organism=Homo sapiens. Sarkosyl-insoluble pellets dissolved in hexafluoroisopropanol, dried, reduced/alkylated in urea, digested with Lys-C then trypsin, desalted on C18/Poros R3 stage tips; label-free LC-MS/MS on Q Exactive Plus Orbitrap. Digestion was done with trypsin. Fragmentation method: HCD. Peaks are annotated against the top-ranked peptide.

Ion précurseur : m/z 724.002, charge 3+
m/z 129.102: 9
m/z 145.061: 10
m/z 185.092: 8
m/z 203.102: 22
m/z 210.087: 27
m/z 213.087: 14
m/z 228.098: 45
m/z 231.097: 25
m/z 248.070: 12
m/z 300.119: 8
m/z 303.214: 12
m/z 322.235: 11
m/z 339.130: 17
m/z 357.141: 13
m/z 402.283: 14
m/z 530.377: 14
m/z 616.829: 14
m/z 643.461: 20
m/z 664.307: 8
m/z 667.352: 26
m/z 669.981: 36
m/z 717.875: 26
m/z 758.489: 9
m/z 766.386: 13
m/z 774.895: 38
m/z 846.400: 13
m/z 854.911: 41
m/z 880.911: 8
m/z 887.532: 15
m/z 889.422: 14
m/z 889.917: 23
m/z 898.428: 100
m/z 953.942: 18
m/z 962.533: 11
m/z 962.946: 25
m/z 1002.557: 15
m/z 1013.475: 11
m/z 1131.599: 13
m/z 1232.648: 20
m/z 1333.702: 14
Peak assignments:
ion	m/z
y2	303.21
y3	402.28
y4	530.38
y5	643.46
y5^2	322.24
y6	758.49
y7	887.53
y8	1002.56
y9	1131.60
y10	1232.65
y10^2	616.83
y11	1333.70
y11^2	667.35
y12^2	717.88
y13^2	774.90
y14^2	854.91
y15^2	898.43
y16^2	962.95
y17^2	1013.48
b2	145.06
y1-H2O	129.10
y13-NH3^2	766.39
y14-NH3^2	846.40
y15-H2O^2	889.42
y15-NH3^2	889.92
y16-H2O^2	953.94
b3-H2O	228.10
b4-H2O	357.14
int TT-H2O	185.09
int TT	203.10
int TE-H2O	213.09
int TE	231.10
int SC(cam)	248.07
Possible peptides:
* GSTESC(cam)NTTTEDEDLKVRK (confidence 99%)
PTMs: carbamidomethylation on C6
Formula: C85H144N26O38S
Theoretical neutral mass: 2168.9856 Da
Cleavages seen: 16 of 18
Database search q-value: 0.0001
Precursor neutral mass: 2168.984 Da
Order not shown by the fragments: G1-S2, R18-K19